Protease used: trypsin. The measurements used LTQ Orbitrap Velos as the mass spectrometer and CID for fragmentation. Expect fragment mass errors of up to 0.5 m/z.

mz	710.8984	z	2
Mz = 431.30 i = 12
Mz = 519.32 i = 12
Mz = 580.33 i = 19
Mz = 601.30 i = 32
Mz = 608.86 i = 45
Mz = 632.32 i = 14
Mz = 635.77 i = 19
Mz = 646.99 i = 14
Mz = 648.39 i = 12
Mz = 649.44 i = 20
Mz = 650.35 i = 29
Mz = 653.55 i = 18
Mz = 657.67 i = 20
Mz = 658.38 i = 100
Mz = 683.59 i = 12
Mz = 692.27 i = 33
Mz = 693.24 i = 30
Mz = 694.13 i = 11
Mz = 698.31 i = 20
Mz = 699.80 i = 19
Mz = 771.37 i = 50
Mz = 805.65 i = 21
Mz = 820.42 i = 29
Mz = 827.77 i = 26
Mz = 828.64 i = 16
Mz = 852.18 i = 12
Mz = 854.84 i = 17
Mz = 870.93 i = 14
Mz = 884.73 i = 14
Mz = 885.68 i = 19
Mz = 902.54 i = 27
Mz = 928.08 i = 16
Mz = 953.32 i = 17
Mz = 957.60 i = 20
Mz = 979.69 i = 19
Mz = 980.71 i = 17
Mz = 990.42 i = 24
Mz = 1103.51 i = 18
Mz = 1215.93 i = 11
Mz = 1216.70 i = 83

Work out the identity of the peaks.
y6 = 519.32 | y7 = 650.35 | y9 = 820.42 | y11 = 990.42 | b4 = 431.30 | b6 = 601.30 | b7 = 658.38 | b8 = 771.37 | b9 = 902.54 | b13 = 1216.70 | y7-18 = 632.32 | y12 or b12 = 1103.51

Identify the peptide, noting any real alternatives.
* IGFLGLGLMGSGIVS, 99%